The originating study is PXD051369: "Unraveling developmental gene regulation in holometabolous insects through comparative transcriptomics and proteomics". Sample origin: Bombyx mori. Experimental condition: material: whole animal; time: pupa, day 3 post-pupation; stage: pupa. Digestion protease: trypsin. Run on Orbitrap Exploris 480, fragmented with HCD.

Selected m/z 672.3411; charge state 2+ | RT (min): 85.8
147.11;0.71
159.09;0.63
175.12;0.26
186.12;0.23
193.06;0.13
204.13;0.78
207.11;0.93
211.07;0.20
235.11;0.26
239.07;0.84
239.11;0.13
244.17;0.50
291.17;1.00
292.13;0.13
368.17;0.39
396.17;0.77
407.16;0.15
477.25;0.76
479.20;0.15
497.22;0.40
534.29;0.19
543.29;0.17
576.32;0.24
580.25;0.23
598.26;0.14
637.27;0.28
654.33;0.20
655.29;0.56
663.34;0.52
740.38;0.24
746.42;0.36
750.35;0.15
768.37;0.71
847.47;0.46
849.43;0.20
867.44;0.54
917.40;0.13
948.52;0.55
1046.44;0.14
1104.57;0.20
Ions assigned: 147.11 (y(1)), 204.13 (y(2)), 291.17 (y(3)), 477.25 (y(4)), 576.32 (y(5)), 746.42 (y(7)), 847.47 (y(8)), 948.52 (y(9)), 543.29 (y(10)++), 396.17 (b(3)), 497.22 (b(4)), 598.26 (b(5)), 655.29 (b(6)), 768.37 (b(7)), 867.44 (b(8)), 186.12 (y(2)-H2O), 534.29 (y(10)-H2O++), 479.20 (b(4)-H2O), 580.25 (b(5)-H2O), 637.27 (b(6)-H2O), 750.35 (b(7)-H2O), 849.43 (b(8)-H2O), 368.17 (a(3)), 740.38 (a(7)), 663.34 (p-H2O++), 239.11 (int. HT), 159.09 (W immonium)
Assignment: (-17.03)-QFHTTGLVWSGK - 0.99
Mods: cyclisation to pyroglutamate on the N-terminus; Monoisotopic mass: 1342.6670 Da; Precursor error: +0.5 ppm; Intensity explained: 74%; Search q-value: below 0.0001; Order not fixed by the main ion series: Q1-F2